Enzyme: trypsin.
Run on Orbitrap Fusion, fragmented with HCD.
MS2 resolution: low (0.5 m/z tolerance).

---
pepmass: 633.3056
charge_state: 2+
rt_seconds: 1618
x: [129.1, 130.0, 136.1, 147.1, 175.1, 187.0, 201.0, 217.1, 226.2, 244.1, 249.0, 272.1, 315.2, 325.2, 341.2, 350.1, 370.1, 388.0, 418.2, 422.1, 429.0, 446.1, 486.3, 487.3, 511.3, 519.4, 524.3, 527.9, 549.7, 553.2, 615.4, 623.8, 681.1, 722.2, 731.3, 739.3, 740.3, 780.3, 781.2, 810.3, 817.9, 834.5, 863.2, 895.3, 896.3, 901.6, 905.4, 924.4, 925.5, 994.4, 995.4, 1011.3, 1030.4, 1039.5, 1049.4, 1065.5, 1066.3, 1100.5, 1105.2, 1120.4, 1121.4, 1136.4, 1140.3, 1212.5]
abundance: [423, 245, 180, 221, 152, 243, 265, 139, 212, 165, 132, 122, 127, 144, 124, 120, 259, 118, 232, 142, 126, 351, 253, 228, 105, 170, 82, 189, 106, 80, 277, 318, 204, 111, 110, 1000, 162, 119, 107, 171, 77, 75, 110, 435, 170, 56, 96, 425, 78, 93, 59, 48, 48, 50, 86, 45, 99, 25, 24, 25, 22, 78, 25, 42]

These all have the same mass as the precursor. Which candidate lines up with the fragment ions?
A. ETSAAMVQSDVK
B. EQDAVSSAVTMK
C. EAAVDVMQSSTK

C, namely EAAVDVMQSSTK. How many b and y ions match? 4 for A, 3 for B and 12 for C.

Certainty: almost certain
Annotation: 129.1: y1-H2O+; 147.1: y1+; 201.0: b2+; 244.1: a3+; 272.1: b3+; 341.2: y6++; 422.1: y4+; 486.3: b5+; 681.1: y6+; 780.3: y7+; 895.3: y8+; 896.3: y8+ isotope; 994.4: y9+; 995.4: y9+ isotope; 1065.5: y10+; 1136.4: y11+